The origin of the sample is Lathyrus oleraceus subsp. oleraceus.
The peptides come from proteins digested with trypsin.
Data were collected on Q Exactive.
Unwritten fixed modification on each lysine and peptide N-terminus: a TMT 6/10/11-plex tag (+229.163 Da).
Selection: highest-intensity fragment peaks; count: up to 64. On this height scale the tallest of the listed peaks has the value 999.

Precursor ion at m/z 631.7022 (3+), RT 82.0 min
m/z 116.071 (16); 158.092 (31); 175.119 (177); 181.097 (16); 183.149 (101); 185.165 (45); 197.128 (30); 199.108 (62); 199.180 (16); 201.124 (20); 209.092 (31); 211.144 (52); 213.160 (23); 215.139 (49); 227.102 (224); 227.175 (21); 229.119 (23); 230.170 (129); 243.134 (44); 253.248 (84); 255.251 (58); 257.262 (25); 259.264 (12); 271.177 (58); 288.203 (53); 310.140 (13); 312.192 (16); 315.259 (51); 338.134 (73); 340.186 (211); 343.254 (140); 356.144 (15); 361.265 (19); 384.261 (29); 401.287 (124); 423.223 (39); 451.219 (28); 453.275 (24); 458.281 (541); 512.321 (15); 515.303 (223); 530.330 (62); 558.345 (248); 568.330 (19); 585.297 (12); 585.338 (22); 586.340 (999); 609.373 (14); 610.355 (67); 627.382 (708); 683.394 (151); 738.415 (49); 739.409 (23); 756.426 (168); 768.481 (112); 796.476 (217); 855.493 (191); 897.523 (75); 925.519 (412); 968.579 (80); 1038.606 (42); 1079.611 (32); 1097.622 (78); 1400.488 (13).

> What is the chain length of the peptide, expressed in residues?
15 amino acid residues.

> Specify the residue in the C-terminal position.
Arginine [R].

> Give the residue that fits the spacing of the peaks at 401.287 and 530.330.
Measured gap 129.043 versus residue mass 129.043: a match to glutamate (E).

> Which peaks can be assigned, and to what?
158.092 y1-17
175.119 y1
183.149 PI-28 internal
185.165 LV-28 internal
199.108 EP-28 internal
199.180 IL-28 internal
201.124 VE-28 internal
209.092 EP-18 internal
211.144 PI internal
213.160 LV internal
215.139 IE-28 internal
227.102 EP internal
227.175 IL internal
229.119 VE internal
230.170 tag ion
243.134 IE internal
271.177 y2-17
288.203 y2
315.259 a1
338.134 EPE-18 internal
340.186 PIE internal
343.254 b1
356.144 EPE internal
384.261 y3-17
401.287 y3
458.281 b2
512.321 y4-18
515.303 b3
530.330 y4
558.345 a4
568.330 b4-18
586.340 b4
609.373 y5-18
610.355 y5-17
627.382 y5
683.394 b5
738.415 y6-18
756.426 y6
768.481 a6
796.476 b6
855.493 y7
897.523 a7
925.519 b7
968.579 y8
1038.606 b8
1079.611 y9-18
1097.622 y9

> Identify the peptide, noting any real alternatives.
1) IN(deam)GAPIELVEPEILR (confidence 99%)

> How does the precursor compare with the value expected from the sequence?
With a calculated m/z of 631.7013, the error comes to +1.4 ppm.

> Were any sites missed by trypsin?
The peptide contains none.

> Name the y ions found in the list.
y1, y2, y3, y4, y5, y6, y7, y8 and y9.